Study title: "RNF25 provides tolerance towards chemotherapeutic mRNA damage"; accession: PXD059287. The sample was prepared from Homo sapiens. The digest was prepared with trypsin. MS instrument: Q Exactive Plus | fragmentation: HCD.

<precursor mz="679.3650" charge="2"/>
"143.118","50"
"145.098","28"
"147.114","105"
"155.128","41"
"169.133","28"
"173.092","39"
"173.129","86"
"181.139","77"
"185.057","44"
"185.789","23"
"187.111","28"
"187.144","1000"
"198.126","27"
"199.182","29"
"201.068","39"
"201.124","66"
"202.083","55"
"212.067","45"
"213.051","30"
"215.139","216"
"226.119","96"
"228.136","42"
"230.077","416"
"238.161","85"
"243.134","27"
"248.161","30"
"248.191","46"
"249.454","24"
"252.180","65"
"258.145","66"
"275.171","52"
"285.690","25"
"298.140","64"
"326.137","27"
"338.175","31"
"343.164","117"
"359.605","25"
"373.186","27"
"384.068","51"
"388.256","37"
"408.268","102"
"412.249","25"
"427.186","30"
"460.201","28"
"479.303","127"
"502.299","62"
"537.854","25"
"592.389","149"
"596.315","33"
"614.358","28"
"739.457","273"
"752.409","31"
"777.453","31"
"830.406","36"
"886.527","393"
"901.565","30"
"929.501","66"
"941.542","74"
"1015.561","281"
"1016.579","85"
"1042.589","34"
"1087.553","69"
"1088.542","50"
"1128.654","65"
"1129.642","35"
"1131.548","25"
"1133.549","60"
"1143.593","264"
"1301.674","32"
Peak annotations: 181.14 y1, 202.08 a2, 212.07 b2-H2O, 213.05 b2-NH3, 228.14 internal-GIG, 230.08 b2, 238.16 y2, 326.14 b3-NH3, 343.16 b3, 408.27 y4, 479.30 y5, 592.39 y6, 739.46 y7, 886.53 y8, 1015.56 y9, 1128.65 y10
Peptide candidates:
1. DNLEFFLAGIGR(+6) - near certain
Error: +1.6 ppm
Bond coverage: 9 of 11
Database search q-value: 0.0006
Organism: Homo sapiens
Precursor neutral mass: 1356.715 Da
Order not shown by the fragments: D1-N2, G9-I10